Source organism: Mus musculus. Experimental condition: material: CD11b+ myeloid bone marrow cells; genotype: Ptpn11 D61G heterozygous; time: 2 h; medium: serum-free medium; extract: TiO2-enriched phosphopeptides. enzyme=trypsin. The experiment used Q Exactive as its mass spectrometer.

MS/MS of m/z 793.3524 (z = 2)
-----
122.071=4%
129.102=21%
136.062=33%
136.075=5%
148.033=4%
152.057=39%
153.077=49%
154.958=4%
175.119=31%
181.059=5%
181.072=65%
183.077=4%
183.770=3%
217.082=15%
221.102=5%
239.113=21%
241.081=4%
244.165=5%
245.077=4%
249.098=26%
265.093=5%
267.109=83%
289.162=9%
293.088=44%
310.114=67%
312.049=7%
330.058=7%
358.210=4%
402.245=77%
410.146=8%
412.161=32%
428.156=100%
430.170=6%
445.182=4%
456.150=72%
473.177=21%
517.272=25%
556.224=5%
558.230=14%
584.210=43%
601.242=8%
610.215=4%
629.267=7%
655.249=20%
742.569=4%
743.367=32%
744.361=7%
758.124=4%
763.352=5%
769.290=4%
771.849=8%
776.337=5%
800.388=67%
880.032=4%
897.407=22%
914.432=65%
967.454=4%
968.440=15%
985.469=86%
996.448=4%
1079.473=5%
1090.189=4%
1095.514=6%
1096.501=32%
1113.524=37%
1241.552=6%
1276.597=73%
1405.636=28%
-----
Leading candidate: [+43.0058]-HEYQANGPEDLNR [fairly confident]
Formula: C65H96N22O25
Precursor mass error: -0.9 ppm
Intensity explained: 59%
Bond coverage: 11 of 12
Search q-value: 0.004
Protein match: Destrin (Dstn, Q9R0P5)
Residues: 133-145
Neutral mass: 1584.690 Da
Order taken from the database: P8-E9
Peak assignments:
imm. Y: 136.075
a1: 153.077
y1: 175.119
b1: 181.072
int(ED-CO): 217.082
int(ED): 245.077
y2: 289.162
b2: 310.114
y3: 402.245
a3: 445.182
b3: 473.177
y4: 517.272
b4-NH3: 584.210
b4: 601.242
b5-NH3: 655.249
y6: 743.367
b6-NH3: 769.290
y7: 800.388
y8-NH3: 897.407
y8: 914.432
y9-H2O: 967.454
y9-NH3: 968.440
y9: 985.469
y10-H2O: 1095.514
y10-NH3: 1096.501
y10: 1113.524
y11: 1276.597
y12: 1405.636